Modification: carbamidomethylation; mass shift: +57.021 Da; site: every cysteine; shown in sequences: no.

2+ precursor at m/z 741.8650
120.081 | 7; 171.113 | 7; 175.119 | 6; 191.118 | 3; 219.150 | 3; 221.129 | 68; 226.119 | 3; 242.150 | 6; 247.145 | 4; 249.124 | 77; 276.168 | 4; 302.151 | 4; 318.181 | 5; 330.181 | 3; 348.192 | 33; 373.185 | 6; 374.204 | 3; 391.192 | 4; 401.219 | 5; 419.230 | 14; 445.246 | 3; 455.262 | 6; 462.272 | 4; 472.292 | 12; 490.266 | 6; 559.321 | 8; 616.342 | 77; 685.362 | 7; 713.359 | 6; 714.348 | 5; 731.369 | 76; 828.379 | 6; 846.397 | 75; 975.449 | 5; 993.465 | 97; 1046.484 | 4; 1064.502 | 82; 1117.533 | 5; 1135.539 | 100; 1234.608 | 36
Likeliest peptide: TFVAAFDN[+0.9840]GSPVTR
Match confidence: 0.99
Modifications: deamidation on N8; Chemical formula: C66H99N17O22; Theoretical neutral mass: 1481.7151 Da; Explained intensity: 96%; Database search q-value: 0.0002; Taxon: Trichoplusia ni
Ion assignments: 175.119 y1 +R; 276.168 y2 +T; 472.292 y4 +PV; 559.321 y5 +S; 616.342 y6 +G; 731.369 y7 +N[+0.9840]; 846.397 y8 +D; 993.465 y9 +F; 1064.502 y10 +A; 1135.539 y11 +A; 1234.608 y12 +V; 249.124 b2 +TF; 348.192 b3 +V; 419.230 b4 +A; 490.266 b5 +A; 455.262 y4-NH3; 713.359 y7-H2O; 714.348 y7-NH3; 828.379 y8-H2O; 975.449 y9-H2O; 1046.484 y10-H2O; 1117.533 y11-H2O; 330.181 b3-H2O; 401.219 b4-H2O; 221.129 a2; 462.272 a5; 171.113 internal VA; 219.150 internal FV-CO; 242.150 internal VAA; 247.145 internal FV; 318.181 internal FVA; 120.081 immonium F

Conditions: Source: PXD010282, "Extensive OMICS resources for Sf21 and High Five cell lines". Organisms in this study: Spodoptera frugiperda and Trichoplusia ni. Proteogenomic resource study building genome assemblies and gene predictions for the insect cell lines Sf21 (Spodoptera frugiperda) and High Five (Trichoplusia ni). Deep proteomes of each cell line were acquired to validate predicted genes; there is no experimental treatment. Experimental condition: strain: High Five; material: cells; extract: tryptic peptides, high pH reversed-phase prefractionated; method: MaxQuant Andromeda peak list, HCD FTMS. Digested with trypsin. Note that fragments of known charge are reported as if singly charged.